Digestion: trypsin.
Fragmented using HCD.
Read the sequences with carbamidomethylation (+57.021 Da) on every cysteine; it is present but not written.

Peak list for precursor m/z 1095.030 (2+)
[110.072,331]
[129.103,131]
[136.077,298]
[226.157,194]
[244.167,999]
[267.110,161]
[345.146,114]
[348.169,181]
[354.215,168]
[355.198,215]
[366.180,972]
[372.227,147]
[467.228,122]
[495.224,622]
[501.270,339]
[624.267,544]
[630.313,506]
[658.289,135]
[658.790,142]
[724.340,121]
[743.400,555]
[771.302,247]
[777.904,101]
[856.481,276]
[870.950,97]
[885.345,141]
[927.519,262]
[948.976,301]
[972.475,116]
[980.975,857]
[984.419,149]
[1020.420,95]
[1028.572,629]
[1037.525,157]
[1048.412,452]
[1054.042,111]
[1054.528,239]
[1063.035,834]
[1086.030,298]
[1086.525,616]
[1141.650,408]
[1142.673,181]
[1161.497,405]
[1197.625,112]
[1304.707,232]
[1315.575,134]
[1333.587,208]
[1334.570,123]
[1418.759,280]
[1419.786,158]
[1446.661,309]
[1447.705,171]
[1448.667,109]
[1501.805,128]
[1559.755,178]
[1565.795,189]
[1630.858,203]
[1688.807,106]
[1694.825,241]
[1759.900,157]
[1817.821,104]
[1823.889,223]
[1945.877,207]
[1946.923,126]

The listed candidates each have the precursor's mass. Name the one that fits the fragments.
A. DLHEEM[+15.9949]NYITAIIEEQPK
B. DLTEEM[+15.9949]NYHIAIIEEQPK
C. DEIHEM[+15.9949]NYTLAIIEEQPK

A, peptide DLHEEM[+15.9949]NYITAIIEEQPK.

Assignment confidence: almost certain, 99%
Peaks accounted for: 244.167 -> y2+ | 372.227 -> y3+ | 501.270 -> y4+ | 630.313 -> y5+ | 743.400 -> y6+ | 856.481 -> y7+ | 927.519 -> y8+ | 1028.572 -> y9+ | 1141.650 -> y10+ | 1304.707 -> y11+ | 1418.759 -> y12+ | 1565.795 -> y13+ | 1694.825 -> y14+ | 1823.889 -> y15+ | 980.975 -> y16++ | 1037.525 -> y17++ | 366.180 -> b3+ | 495.224 -> b4+ | 624.267 -> b5+ | 771.302 -> b6+ | 885.345 -> b7+ | 1048.412 -> b8+ | 1161.497 -> b9+ | 1333.587 -> b11+ | 1446.661 -> b12+ | 1559.755 -> b13+ | 1688.807 -> b14+ | 1817.821 -> b15+ | 1945.877 -> b16+ | 129.103 -> y1-H2O+ | 226.157 -> y2-H2O+ | 354.215 -> y3-H2O+ | 355.198 -> y3-NH3+ | 1501.805 -> y13-CH4SO+ | 948.976 -> y16-CH4SO++ | 972.475 -> y16-NH3++ | 348.169 -> b3-H2O+ | 1315.575 -> b11-H2O+ | 658.289 -> b11-H2O++ | 658.790 -> b11-NH3++ | 467.228 -> a4+ | 1020.420 -> a8+ | 1063.035 -> parent-CH4SO++ | 1086.030 -> parent-H2O++ | 1086.525 -> parent-NH3++ | 267.110 -> internal-HE | 110.072 -> imm. H | 136.077 -> imm. Y